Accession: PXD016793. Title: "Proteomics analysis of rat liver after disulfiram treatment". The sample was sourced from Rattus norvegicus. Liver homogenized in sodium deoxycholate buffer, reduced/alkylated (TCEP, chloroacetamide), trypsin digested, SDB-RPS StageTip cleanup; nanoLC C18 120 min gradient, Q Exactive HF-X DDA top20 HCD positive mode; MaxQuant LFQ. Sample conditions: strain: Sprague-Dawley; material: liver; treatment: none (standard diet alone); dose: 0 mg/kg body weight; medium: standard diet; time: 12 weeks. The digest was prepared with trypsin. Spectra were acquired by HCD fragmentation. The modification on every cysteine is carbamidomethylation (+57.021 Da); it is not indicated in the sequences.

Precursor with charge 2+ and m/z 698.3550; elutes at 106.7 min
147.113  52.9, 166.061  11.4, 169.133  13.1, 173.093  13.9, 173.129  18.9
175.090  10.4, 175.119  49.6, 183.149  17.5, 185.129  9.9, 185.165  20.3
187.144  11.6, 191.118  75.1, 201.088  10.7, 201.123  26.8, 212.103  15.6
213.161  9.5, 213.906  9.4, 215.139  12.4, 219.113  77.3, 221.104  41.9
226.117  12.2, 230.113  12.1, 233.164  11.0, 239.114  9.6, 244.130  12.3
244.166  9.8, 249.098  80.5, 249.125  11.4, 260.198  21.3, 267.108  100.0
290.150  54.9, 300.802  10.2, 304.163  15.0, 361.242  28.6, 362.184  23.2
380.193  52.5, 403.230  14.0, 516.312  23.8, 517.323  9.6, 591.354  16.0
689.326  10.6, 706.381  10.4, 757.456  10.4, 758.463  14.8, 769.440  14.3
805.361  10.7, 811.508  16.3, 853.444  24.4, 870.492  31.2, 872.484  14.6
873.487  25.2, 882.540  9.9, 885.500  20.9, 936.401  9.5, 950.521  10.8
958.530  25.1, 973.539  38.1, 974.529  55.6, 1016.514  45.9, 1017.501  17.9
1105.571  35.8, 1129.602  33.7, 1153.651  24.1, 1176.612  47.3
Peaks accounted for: 147.113 -> y1 | 260.198 -> y2 | 361.242 -> y3 | 591.354 -> y5 | 706.381 -> y6 | 853.444 -> y7 | 1016.514 -> y8 | 1129.602 -> y9 | 267.108 -> b2 | 380.193 -> b3 | 805.361 -> b6 | 936.401 -> b7 | 249.098 -> b2-H2O | 362.184 -> b3-H2O | 239.114 -> a2
Likeliest peptide: EHLYFDMVTIK (confidence 0.99)
Modified residues: none; Mass error: +3.6 ppm; Explained intensity: 33%; Bonds covered: 9 of 10; Order not shown by the fragments: E1-H2